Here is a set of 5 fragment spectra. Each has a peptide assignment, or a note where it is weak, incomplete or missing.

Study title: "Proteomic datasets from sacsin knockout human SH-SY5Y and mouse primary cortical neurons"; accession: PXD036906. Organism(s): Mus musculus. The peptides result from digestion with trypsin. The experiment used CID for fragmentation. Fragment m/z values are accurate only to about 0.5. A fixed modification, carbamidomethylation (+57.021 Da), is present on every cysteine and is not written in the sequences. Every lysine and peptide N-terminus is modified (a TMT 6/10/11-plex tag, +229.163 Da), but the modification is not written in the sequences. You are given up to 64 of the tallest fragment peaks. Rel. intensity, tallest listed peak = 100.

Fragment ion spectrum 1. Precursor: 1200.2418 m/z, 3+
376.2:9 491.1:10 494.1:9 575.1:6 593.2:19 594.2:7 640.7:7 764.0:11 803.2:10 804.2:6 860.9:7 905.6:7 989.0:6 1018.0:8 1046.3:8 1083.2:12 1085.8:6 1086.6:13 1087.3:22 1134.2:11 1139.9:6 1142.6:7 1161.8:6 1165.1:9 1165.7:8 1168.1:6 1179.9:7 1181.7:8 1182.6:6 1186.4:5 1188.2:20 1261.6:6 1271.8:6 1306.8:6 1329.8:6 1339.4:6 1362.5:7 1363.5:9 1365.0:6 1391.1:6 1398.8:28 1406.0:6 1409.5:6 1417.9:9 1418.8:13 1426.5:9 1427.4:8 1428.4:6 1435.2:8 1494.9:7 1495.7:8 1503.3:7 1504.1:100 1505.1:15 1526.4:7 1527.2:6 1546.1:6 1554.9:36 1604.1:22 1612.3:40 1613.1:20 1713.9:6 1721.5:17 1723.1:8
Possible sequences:
1) YTVPLPSPVQDSENLSGESGSFYEGTDDK with a sodium ion in place of a proton (+21.982 Da) (unlocalised)	tentative, 40%
Labelled peaks:
  376.2 y1 +K
  491.1 y2 +D
  764.0 y5 +GTD
  1087.3 y18++
  1398.8 y24++
  1504.1 y26++ +PL
  1604.1 y28++ +TV
  494.1 b2 +YT
  593.2 b3 +V
  803.2 b5 +PL
  1426.5 b11
  1083.2 b18++
  1271.8 b22++
  1417.9 b24++ +YE
  1554.9 b27++ +GTD
  1612.3 b28++ +D
  1186.4 y8-NH3
  575.1 b3-H2O
  1495.7 b12-H2O
  594.2 b3 iso1
  804.2 b5 iso1
  1427.4 b11 iso1

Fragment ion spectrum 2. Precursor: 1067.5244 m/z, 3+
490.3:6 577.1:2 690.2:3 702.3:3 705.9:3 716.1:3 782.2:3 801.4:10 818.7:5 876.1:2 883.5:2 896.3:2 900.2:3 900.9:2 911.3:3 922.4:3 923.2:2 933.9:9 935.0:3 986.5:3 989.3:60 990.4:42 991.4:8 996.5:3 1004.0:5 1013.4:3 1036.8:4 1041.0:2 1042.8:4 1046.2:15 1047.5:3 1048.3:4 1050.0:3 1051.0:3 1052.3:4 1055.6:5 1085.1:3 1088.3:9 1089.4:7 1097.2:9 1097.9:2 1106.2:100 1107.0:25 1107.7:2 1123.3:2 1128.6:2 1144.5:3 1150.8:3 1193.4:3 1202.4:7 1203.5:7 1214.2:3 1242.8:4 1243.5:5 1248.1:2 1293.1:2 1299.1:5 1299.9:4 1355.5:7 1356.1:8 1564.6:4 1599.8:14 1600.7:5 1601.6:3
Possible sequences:
1) ASNWSTIGFGQGQGYTINVPWNQTGMR via the M+1 peak	leaning, 65%
Labelled peaks:
  1088.3 y9
  1202.4 y10 +N
  818.7 y14++
  911.3 y16++ +GQ
  1004.0 y18++ +GQ
  1046.2 b8
  1193.4 b9 +F
  933.9 b16-H2O++
  989.3 y8 or b7
  1097.2 b19-H2O++ or y20-H2O++
  1106.2 y20++ or b19++
  1089.4 y9 iso1
  1203.5 y10 iso1

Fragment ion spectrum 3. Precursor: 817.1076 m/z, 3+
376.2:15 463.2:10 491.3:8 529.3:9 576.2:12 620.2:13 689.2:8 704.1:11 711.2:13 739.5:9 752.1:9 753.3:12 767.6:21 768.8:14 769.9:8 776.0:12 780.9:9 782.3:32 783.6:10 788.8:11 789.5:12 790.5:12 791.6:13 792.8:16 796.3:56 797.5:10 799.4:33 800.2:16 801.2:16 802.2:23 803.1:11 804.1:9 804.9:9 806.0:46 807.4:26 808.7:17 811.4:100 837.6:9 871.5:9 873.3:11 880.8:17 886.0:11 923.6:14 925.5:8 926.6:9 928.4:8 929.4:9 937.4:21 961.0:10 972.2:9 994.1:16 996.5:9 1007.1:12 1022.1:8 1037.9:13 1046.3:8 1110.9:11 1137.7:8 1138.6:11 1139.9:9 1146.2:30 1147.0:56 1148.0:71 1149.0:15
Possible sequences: no peptide assigned

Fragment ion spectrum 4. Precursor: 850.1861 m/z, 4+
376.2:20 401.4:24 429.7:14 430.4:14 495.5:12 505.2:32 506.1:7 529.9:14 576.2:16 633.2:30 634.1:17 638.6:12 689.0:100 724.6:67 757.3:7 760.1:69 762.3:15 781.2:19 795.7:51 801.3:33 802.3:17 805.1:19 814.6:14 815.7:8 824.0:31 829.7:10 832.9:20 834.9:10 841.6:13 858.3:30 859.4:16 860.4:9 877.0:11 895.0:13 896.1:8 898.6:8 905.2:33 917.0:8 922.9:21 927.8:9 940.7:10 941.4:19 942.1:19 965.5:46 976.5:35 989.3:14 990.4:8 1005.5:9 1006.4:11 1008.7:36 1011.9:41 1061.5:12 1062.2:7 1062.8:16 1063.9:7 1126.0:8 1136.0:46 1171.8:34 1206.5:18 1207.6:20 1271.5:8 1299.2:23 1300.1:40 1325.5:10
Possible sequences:
1) GGN(deam)GFVGGLCQVAAAYQELFAAQGPAGAEK	leaning, 80%
Labelled peaks:
  376.2 y1 +K
  505.2 y2 +E
  576.2 y3 +A
  633.2 y4 +G
  801.3 y6 +PA
  858.3 y7 +G
  905.2 y15++
  1011.9 y18++ +AAA
  762.3 b6
  989.3 b9 +GGL
  795.7 b15++
  877.0 b16++ +Y
  1005.5 b18++ +QE
  1062.2 b19++ +L
  1136.0 b20++ +F
  1206.5 b22++ +AA
  1299.2 b24++ +QG
  940.7 b17++ or y16++
  506.1 y2 iso1
  859.4 y7 iso1
  990.4 b9 iso1

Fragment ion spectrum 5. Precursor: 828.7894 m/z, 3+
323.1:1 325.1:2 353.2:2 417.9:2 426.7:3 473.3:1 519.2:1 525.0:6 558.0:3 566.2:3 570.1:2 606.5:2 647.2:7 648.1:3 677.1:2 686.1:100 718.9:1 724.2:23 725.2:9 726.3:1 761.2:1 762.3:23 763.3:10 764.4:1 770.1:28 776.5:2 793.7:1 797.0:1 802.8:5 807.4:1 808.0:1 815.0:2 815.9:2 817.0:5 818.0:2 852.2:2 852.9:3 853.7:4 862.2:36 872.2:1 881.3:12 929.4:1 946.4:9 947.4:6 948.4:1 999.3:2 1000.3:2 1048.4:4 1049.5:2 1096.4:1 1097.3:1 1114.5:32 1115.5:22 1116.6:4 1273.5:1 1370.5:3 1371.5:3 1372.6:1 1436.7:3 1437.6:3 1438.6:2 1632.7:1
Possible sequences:
1) PAPAPVPSPAPPQPVQPGPPGGSR	fairly confident, 90%
Modifications: only the fixed ones; Matched intensity: 81%; Protein's organism: Mus musculus
Labelled peaks:
  724.2 y8
  426.7 y9++ +Q
  1048.4 y11 +PV
  1273.5 y13 +PQ
  1370.5 y14 +P
  686.1 y14++
  770.1 y16++ +PA
  862.2 y18++ +PS
  566.2 b4
  762.3 b6 +PV
  946.4 b8 +PS
  1114.5 b10 +PA
  1436.7 b13 +PPQ
  1632.7 b15 +PV
  817.0 b15++
  881.3 b16++ +Q
  852.9 y18-H2O++
  725.2 y8 iso1
  763.3 b6 iso1
  947.4 b8 iso1
  1049.5 y11 iso1
  1115.5 b10 iso1
  1371.5 y14 iso1